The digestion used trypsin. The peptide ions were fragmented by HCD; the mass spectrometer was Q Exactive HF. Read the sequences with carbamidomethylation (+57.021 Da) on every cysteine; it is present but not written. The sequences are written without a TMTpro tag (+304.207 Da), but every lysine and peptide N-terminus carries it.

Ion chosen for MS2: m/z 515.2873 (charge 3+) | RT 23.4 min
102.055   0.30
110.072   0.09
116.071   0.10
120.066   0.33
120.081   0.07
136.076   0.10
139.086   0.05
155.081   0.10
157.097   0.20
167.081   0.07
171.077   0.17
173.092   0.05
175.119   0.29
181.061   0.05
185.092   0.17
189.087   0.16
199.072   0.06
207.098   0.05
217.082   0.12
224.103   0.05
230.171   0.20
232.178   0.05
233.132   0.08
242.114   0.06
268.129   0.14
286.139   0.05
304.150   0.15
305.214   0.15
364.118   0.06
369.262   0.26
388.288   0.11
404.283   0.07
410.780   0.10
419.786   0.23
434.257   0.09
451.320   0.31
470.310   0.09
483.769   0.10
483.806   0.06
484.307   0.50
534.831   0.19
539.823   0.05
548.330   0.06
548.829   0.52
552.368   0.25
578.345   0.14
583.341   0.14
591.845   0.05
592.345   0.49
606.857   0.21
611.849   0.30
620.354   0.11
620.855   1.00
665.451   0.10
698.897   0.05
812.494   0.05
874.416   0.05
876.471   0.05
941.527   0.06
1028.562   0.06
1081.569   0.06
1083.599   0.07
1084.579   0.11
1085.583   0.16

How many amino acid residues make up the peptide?
Number of residues: 9.

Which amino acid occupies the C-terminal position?
The residue is threonine (T).

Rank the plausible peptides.
KTEESGPST [firm, 99%]

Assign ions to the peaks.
[(102.055, "y1-H2O"), (120.066, "y1"), (155.081, "int GP"), (157.097, "int PS-CO"), (167.081, "int PS-H2O"), (185.092, "int PS"), (189.087, "y2-H2O"), (199.072, "int ES-H2O"), (207.098, "y2"), (217.082, "int ES"), (224.103, "int SGP-H2O"), (242.114, "int SGP"), (286.139, "y3-H2O"), (304.150, "y3"), (305.214, "intact tag"), (369.262, "b1++"), (410.780, "b2-H2O++"), (419.786, "b2++"), (484.307, "b3++"), (539.823, "b4-H2O++"), (548.829, "b4++"), (583.341, "b5-H2O++"), (592.345, "b5++"), (611.849, "b6-H2O++"), (620.855, "b6++")]

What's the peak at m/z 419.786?
The signal at m/z 419.786 corresponds to b2++, namely the first 2 residues (KT), charge 2+.

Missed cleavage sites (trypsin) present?
1, on the C-terminal side of K1.

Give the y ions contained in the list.
y1, y2 and y3.